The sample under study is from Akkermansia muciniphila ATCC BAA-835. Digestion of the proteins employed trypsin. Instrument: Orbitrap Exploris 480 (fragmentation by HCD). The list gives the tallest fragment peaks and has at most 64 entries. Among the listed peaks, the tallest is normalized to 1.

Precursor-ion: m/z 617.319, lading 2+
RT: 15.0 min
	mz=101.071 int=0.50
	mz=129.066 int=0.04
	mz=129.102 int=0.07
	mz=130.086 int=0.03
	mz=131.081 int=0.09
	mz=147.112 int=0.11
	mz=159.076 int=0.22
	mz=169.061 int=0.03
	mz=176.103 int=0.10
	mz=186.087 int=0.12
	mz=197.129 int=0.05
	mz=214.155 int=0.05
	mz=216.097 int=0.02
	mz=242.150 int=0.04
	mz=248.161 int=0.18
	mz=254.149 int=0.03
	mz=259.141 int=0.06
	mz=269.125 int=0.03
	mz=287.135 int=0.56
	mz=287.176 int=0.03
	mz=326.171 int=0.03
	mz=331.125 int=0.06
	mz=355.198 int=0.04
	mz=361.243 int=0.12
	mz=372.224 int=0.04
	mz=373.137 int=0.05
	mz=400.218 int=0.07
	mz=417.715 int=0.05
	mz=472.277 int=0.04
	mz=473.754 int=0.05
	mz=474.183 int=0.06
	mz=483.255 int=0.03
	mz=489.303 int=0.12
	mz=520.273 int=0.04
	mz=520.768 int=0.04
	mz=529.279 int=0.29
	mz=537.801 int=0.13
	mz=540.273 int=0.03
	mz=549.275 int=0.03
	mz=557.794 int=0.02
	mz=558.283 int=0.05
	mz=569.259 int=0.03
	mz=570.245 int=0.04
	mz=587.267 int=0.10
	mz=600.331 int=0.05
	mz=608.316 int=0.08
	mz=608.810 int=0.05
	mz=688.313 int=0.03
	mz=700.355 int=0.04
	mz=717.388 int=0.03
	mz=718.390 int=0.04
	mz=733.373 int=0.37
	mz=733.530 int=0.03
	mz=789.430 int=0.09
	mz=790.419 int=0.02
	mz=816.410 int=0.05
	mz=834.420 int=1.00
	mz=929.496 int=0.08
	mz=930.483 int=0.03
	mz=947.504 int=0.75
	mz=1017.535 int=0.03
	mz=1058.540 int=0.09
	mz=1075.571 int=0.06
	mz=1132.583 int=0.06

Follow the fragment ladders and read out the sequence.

The 2+ precursor ion, m/z 617.319, has neutral mass 1232.623 Da.

y ions in order from the C-terminus, measured from water plus a proton (19.018):
y1 147.112: +128.094 = K
y2 248.161: +101.049 = T
y3 361.243: +113.082 = L/I
y4 489.303: +128.060 = Q
y6 733.373: +244.070 = possibly D + E, or M(+15.99) + P
y7 834.420: +101.047 = T
y8 947.504: +113.084 = L/I
y9 1075.571: +128.067 = Q
y10 1132.583: +57.012 = G
Mass difference, last y ion to MH+: 101.05 = T

From the N-terminus, the b series, with one proton (1.007) as its origin:
b2 159.076: +158.069 = possibly A + S, or G + T
b3 287.135: +128.059 = Q
b4 400.218: +113.083 = L/I

What the steps support is TGQLT<gap 244.070>QLTK; they leave the rest open. L stands for leucine or isoleucine, which have the same mass.

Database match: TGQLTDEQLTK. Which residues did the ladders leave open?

DE weighs 244.070, for the gap of 244.070.
The peptide's calculated mass is 1232.625 Da.

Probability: 99%
Matched peaks: 101.071 [imm. Q], 129.102 [y1-18], 130.086 [y1-17], 131.081 [a2], 147.112 [y1], 159.076 [b2], 186.087 [GQ internal], 214.155 [QL-28 internal], 242.150 [QL internal], 248.161 [y2], 259.141 [a3], 269.125 [b3-18], 287.135 [b3], 361.243 [y3], 372.224 [a4], 373.137 [DEQ internal], 400.218 [b4], 417.715 [y7(2+)], 472.277 [y4-17], 474.183 [TDEQ internal], 483.255 [b5-18], 489.303 [y4], 529.279 [y9-18(2+)], 557.794 [y10-18(2+)], 558.283 [y10-17(2+)], 600.331 [y5-18], 608.316 [precursor-18(2+)], 608.810 [precursor-17(2+)], 733.373 [y6], 816.410 [y7-18], 834.420 [y7], 929.496 [y8-18], 930.483 [y8-17], 947.504 [y8], 1058.540 [y9-17], 1075.571 [y9], 1132.583 [y10]